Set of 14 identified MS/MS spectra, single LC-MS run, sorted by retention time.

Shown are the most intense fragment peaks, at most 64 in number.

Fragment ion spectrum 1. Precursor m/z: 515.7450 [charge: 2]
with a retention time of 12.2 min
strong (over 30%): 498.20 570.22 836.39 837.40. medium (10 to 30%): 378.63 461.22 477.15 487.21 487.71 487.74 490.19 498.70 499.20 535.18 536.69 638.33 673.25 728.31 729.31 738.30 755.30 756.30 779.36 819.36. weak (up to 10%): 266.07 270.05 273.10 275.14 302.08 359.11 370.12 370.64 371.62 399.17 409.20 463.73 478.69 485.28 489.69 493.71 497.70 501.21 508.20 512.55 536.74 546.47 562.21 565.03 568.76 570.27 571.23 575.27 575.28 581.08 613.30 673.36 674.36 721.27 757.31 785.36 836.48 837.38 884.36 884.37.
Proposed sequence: GHGGFNWQK (very strong)
Backbone bonds with an ion: 7 of 8
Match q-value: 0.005
Measured neutral mass: 1029.475 Da
Interpreted peaks:
y2 +QK: 275.14
y3 +W: 461.22
y4 +N: 575.28
y6 +GF: 779.36
y7 +G: 836.39
y8^2+ +H: 487.21
b6: 570.22
b7 +W: 756.30
b8 +Q: 884.36
y7-NH3: 819.36
b7-H2O: 738.30
b7 13C: 757.31

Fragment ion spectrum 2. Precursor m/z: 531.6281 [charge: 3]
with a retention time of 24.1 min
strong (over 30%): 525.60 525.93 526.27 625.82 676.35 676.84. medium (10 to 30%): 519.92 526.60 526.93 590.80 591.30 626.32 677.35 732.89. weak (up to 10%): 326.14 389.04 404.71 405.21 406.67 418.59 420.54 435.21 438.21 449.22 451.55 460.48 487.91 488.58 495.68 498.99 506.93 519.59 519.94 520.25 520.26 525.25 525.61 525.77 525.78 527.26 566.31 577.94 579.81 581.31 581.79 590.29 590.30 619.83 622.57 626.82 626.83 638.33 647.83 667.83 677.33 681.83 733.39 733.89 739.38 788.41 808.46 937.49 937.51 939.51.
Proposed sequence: QLTAELEK[GG]KFSGK (strong); alternatively QLTAELEKK[GG]FSGK (very weak)
Localization is not certain.
Backbone bonds with an ion: 8 of 12
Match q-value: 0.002
Measured neutral mass: 1591.862 Da
Interpreted peaks under the best match:
y4: 438.21
y5 +K: 566.31
y6 +K[GG]: 808.46
y7 +E: 937.51
y9^2+ +EL: 590.80
y10^2+ +A: 625.82
y11^2+ +T: 676.35
y11^3+: 451.55
y12^2+ +L: 732.89
b3-NH3: 326.14

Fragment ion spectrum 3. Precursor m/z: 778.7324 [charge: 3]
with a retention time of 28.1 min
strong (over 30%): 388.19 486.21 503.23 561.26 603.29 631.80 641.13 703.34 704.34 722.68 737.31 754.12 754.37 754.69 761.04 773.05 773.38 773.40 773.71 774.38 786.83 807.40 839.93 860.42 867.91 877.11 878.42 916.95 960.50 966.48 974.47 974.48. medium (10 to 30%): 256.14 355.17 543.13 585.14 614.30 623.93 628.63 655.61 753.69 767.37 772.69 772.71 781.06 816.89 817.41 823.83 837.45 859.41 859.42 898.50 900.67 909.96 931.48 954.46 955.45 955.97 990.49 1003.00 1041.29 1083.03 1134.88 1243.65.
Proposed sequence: GLMTTIHAYTATQK[GG]TVDGPSK (strong)
Backbone bonds with an ion: 8 of 20
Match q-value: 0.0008
Measured neutral mass: 2333.175 Da
Interpreted peaks:
y4: 388.19
y5 +D: 503.23
y7 +TV: 703.34
y15^2+: 859.42
y17^2+ +TI: 966.48
y19^2+ +MT: 1083.03
b7: 754.37
b12^2+: 631.80
b14^2+ +QK[GG]: 816.89
b16^2+ +TV: 916.95
b17^2+ +D: 974.48
y11-H2O^2+: 614.30
b12-H2O: 1243.65
b8-H2O or b14-H2O^2+: 807.40
precursor-H2O^3+: 773.05

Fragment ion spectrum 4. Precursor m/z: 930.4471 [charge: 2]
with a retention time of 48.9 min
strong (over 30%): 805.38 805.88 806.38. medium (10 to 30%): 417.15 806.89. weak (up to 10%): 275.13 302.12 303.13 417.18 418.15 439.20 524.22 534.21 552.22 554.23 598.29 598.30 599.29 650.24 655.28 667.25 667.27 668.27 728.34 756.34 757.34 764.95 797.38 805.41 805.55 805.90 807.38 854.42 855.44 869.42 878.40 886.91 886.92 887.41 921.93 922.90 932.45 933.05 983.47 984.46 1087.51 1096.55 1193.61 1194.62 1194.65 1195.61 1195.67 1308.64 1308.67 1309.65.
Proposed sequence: SYPGFDPLNLTTDYTR (strong)
Backbone bonds with an ion: 8 of 15
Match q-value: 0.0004
Measured neutral mass: 1858.880 Da
Interpreted peaks:
y3 +YTR: 439.20
y6 +TTD: 756.34
y7 +L: 869.42
y8 +N: 983.47
y10 +PL: 1193.61
y11 +D: 1308.67
y14^2+ +PGF: 805.38
y15^2+ +Y: 887.41
b5: 552.22
b6 +D: 667.25
b5-H2O: 534.21
y6 13C: 757.34
y8 13C: 984.46
y10 13C: 1194.62
y11 13C: 1309.65

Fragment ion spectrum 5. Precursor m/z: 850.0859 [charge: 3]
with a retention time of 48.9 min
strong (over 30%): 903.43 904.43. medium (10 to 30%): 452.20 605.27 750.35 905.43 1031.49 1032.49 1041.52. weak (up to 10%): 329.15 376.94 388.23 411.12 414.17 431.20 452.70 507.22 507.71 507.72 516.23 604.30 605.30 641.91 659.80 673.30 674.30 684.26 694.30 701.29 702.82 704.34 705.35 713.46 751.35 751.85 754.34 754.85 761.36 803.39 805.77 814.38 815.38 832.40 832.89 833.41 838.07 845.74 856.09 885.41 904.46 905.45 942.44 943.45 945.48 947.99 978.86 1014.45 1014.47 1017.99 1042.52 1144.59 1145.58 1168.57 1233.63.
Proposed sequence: VNAETGEIAGVFESIQPSDTDLGAK (very strong)
Backbone bonds with an ion: 11 of 24
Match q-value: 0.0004
Measured neutral mass: 2547.236 Da
Interpreted peaks:
y4: 388.23
y6 +TD: 604.30
y9 +PSD: 903.43
y9^2+: 452.20
y10 +Q: 1031.49
y10^2+: 516.23
y11 +I: 1144.59
y14^2+ +FES: 754.34
y16^2+ +GV: 832.40
b4: 414.17
b7 +TGE: 701.29
b8 +I: 814.38
b9 +A: 885.41
b10 +G: 942.44
b11 +V: 1041.52
b14^2+ +FES: 702.82
b7-NH3: 684.26
b15-H2O^2+: 750.35
b8 13C: 815.38
y9 13C: 904.43
b10 13C: 943.45
y10 13C: 1032.49
b11 13C: 1042.52
y11 13C: 1145.58

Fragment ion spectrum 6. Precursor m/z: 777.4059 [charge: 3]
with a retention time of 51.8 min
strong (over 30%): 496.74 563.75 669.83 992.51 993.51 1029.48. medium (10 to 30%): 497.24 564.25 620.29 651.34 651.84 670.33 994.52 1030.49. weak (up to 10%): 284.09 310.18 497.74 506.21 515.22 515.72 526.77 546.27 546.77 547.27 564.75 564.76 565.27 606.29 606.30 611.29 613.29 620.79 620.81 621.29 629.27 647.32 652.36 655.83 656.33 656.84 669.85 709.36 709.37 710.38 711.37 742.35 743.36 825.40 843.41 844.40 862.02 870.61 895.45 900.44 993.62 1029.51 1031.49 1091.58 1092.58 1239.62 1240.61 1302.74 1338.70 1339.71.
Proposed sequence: EERDVLTGEPLVPWSSAFGLK (very strong)
Backbone bonds with an ion: 10 of 20
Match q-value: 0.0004
Measured neutral mass: 2329.196 Da
Interpreted peaks:
y7: 709.36
y8 +W: 895.45
y9 +P: 992.51
y9^2+: 496.74
y10 +V: 1091.58
y10^2+: 546.27
y12^2+ +PL: 651.34
b5: 629.27
b6 +L: 742.35
b7 +T: 843.41
b8 +G: 900.44
b9 +E: 1029.48
b9^2+: 515.22
b10^2+ +P: 563.75
b11 +L: 1239.62
b11^2+: 620.29
b12 +V: 1338.70
b12^2+: 669.83
b7-H2O: 825.40
y9 13C: 993.51
b11 13C: 1240.61
b12 13C: 1339.71

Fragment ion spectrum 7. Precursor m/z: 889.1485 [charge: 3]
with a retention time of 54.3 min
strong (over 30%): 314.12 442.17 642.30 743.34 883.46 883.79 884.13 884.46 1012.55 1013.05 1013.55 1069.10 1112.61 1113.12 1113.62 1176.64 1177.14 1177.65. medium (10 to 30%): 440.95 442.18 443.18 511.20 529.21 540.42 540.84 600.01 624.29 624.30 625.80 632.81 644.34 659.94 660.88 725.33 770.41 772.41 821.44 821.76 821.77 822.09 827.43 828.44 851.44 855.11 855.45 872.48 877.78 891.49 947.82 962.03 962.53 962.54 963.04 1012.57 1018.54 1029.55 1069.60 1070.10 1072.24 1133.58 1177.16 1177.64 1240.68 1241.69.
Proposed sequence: NAQQSITGTLLHVNGLFVQTLEGPK (very strong)
Backbone bonds with an ion: 12 of 24
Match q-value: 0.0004
Measured neutral mass: 2664.424 Da
Interpreted peaks:
y6: 644.34
y7 +Q: 772.41
y9 +FV: 1018.54
y14^2+: 770.41
y18^2+: 962.03
y19^2+ +T: 1013.05
y20^2+ +I: 1069.10
y21^2+ +S: 1112.61
y22^2+ +Q: 1176.64
y23^2+ +Q: 1240.68
y24^3+ +A: 851.44
b3 +NAQ: 314.12
b4 +Q: 442.17
b5 +S: 529.21
b6 +I: 642.30
b7 +T: 743.34
b12^2+: 632.81
b18^2+: 947.82
y10-H2O: 1113.62
b5-H2O: 511.20
b7-H2O: 725.33

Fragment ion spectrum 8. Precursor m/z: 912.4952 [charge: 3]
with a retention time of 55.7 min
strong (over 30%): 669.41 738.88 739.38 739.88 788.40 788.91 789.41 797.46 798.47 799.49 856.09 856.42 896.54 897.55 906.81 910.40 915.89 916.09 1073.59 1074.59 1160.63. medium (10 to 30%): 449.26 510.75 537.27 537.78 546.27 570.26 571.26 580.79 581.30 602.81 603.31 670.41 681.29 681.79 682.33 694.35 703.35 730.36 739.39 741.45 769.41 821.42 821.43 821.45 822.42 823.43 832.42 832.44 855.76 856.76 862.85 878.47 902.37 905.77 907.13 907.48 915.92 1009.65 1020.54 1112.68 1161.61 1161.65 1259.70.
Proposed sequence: EHAASLVIAQALSNAVSPVLNTSFAPK (strong)
Backbone bonds with an ion: 8 of 26
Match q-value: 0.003
Measured neutral mass: 2734.464 Da
Interpreted peaks:
y10: 1073.59
y11 +S: 1160.63
y11^2+: 580.79
y12 +V: 1259.70
b8: 821.45
b10 +AQ: 1020.54
b10^2+: 510.75
b11^2+ +A: 546.27
b12^2+ +L: 602.81
b14^2+ +SN: 703.35
b15^2+ +A: 738.88
b16^2+ +V: 788.91
b17^2+ +S: 832.42
precursor-H2O^3+: 906.81
y10 13C: 1074.59
y11 13C: 1161.61

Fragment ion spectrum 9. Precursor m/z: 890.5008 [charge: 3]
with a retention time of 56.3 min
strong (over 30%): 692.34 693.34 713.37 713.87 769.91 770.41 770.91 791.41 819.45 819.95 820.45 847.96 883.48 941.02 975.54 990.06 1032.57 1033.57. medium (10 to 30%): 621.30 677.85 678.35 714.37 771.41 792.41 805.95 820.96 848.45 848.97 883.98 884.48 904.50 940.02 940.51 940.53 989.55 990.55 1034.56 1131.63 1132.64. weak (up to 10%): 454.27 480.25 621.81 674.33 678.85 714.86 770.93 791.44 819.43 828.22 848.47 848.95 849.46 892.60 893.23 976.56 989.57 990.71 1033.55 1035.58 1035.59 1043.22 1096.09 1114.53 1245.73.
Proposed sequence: IAEVYHGRLAMLAIVGALVPDYLGK (strong)
Backbone bonds with an ion: 10 of 24
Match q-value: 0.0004
Measured neutral mass: 2668.481 Da
Interpreted peaks:
y4: 480.25
y6 +PD: 692.34
y7 +V: 791.41
y8 +L: 904.50
y9 +A: 975.54
y10 +G: 1032.57
y11 +V: 1131.63
b7: 770.41
b12^2+: 677.85
b13^2+ +A: 713.87
b14^2+ +I: 769.91
b15^2+ +V: 819.45
b16^2+ +G: 847.96
b17^2+ +A: 883.48
b18^2+ +L: 940.02
b19^2+ +V: 990.06
b21^2+ +PD: 1096.09
y6-H2O: 674.33
y11-NH3: 1114.53
y9 13C: 976.56
y10 13C: 1033.55
y11 13C: 1132.64

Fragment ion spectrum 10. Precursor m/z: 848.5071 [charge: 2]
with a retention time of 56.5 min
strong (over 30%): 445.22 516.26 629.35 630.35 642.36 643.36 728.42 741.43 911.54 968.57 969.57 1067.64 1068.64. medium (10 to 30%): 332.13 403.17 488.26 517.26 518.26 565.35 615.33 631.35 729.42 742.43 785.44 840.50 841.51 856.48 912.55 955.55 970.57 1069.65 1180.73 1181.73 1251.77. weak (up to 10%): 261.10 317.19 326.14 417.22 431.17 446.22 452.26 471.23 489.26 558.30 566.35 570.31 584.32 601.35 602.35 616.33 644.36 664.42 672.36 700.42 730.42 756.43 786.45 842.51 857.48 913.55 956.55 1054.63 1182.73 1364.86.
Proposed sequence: LAM[Oxidation]LAIVGAVVPDILGK (very strong)
Backbone bonds with an ion: 11 of 16
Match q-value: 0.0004
Measured neutral mass: 1695.000 Da
Interpreted peaks:
y3 +LGK: 317.19
y6 +PDI: 642.36
y7 +V: 741.43
y8 +V: 840.50
y9 +A: 911.54
y10 +G: 968.57
y11 +V: 1067.64
y12 +I: 1180.73
y13 +A: 1251.77
y14 +L: 1364.86
y15^2+ +M[Oxidation]: 756.43
b3 +LAM[Oxidation]: 332.13
b4 +L: 445.22
b5 +A: 516.26
b6 +I: 629.35
b7 +V: 728.42
b8 +G: 785.44
b9 +A: 856.48
b10 +V: 955.55
b11 +V: 1054.63
a4: 417.22
a5: 488.26
a6: 601.35
a7: 700.42
b4 13C: 446.22
b5 13C: 517.26
b6 13C: 630.35
y6 13C: 643.36
b7 13C: 729.42
y7 13C: 742.43
b8 13C: 786.45
b9 13C: 857.48
y9 13C: 912.55
b10 13C: 956.55
y10 13C: 969.57
y11 13C: 1068.64
y12 13C: 1181.73

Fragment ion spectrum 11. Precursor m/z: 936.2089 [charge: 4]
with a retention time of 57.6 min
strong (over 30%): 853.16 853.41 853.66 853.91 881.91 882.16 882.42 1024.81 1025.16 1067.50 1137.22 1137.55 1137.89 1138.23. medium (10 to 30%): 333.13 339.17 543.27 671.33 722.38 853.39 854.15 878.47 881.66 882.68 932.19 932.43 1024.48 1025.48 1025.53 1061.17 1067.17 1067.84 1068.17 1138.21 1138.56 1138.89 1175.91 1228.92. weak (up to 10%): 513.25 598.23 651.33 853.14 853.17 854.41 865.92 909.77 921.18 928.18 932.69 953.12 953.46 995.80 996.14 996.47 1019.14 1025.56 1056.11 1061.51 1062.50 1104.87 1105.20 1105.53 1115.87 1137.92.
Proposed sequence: AFNPLQSEETYSM[Oxidation]VTANRFWSQIFGVAFSNKR (strong)
Backbone bonds with an ion: 11 of 31
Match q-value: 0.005
Measured neutral mass: 3740.806 Da
Interpreted peaks:
y5: 651.33
y6 +A: 722.38
y8 +GV: 878.47
y9 +F: 1025.48
y9^2+: 513.25
y10 +I: 1138.56
y23^3+: 909.77
y25^3+ +EE: 995.80
y26^3+ +S: 1024.81
y27^3+ +Q: 1067.50
y28^3+ +L: 1105.20
y29^3+ +P: 1137.55
b3 +AFN: 333.13
b5 +PL: 543.27
b6 +Q: 671.33
y18-H2O^2+: 1056.11

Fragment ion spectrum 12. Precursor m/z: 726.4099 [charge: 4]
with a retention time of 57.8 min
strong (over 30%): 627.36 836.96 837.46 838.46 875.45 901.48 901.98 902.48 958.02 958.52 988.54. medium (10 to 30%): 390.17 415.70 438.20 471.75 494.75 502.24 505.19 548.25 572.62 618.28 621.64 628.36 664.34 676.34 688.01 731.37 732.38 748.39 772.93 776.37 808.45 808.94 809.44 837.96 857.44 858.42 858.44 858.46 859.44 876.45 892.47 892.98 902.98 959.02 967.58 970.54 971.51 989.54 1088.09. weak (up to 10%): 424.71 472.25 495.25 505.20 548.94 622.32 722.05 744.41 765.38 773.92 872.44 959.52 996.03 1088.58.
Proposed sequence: QIAKDYGVLIEGAGVALRGLFIIDGEGK (strong)
Backbone bonds with an ion: 12 of 27
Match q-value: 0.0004
Measured neutral mass: 2901.610 Da
Interpreted peaks:
y4: 390.17
y5 +D: 505.19
y6 +I: 618.28
y7 +I: 731.37
y14^2+: 744.41
y15^2+ +G: 772.93
y16^2+ +A: 808.94
y17^2+ +G: 837.46
y18^2+ +E: 901.98
y19^2+ +I: 958.52
b7: 776.37
b8 +V: 875.45
b8^2+: 438.20
b9 +L: 988.54
b9^2+: 494.75
b9-H2O: 970.54
b9-NH3: 971.51
a7: 748.39
y7 13C: 732.38
b8 13C: 876.45
b9 13C: 989.54

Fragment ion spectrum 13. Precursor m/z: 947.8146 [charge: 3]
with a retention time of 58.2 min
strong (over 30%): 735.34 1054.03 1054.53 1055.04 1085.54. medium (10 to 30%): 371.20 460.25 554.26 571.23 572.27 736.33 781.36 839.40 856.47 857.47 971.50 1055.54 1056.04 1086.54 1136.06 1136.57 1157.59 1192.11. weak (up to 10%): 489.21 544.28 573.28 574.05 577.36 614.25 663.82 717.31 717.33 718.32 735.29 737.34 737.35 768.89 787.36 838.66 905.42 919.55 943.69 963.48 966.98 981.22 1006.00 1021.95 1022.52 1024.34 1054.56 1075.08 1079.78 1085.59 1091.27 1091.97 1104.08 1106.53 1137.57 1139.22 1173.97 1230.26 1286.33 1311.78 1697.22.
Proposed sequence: ELDTLYPGGPFDPLGLANDPDALAELK (strong)
Backbone bonds with an ion: 10 of 26
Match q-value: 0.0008
Measured neutral mass: 2840.422 Da
Interpreted peaks:
y4: 460.25
y8: 856.47
y9 +D: 971.50
y10 +N: 1085.54
y13^2+ +GLA: 663.82
y15^2+ +PL: 768.89
y20^2+: 1006.00
y21^2+ +P: 1054.03
y22^2+ +Y: 1136.06
b5: 572.27
b6 +Y: 735.34
b15^2+: 787.36
y3-H2O: 371.20
y8-NH3: 839.40
b5-H2O: 554.26
b6-H2O: 717.31
a5: 544.28
b6 13C: 736.33
y8 13C: 857.47

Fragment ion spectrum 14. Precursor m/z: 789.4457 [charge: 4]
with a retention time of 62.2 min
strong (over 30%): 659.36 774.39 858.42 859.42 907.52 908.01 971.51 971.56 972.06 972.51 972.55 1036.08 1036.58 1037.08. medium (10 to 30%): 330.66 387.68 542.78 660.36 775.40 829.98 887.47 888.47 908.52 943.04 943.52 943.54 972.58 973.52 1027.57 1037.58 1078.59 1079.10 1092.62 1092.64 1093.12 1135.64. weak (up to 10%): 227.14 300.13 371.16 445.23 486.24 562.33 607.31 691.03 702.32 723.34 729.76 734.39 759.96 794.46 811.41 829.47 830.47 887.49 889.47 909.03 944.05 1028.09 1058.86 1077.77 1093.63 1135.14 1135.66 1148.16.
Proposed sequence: [Gln->pyro-Glu]-QIAKDYGVLIEGAGVALRGLFIIDGEGKLR (strong)
Backbone bonds with an ion: 12 of 29
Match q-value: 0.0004
Measured neutral mass: 3153.754 Da
Interpreted peaks:
y6: 659.36
y7 +D: 774.39
y7^2+: 387.68
y8 +I: 887.47
y15^2+: 829.98
y17^2+ +GV: 907.52
y18^2+ +A: 943.04
y19^2+ +G: 972.06
y20^2+ +E: 1036.58
y21^2+ +I: 1093.12
b6: 702.32
b8 +GV: 858.42
b9^2+ +L: 486.24
b10^2+ +I: 542.78
b11^2+ +E: 607.31
b21^2+: 1078.59
y20-NH3^2+ or y20-H2O^2+: 1027.57
y6 13C: 660.36
y7 13C: 775.40

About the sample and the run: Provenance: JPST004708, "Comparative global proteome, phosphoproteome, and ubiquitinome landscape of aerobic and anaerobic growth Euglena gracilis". The sample was taken from Euglena gracilis. The sample: strain: NIES-48; material: cells; treatment: aerobic; medium: nitrogen-free modified Cramer-Myers medium pH 3.5; extract: K-epsilon-GG ubiquitin remnant peptide enrichment; method: timsTOF HT, 60 min gradient, DDA. Protein digestion was performed with trypsin. Fragments were measured at unit resolution, so match them within 0.5 m/z.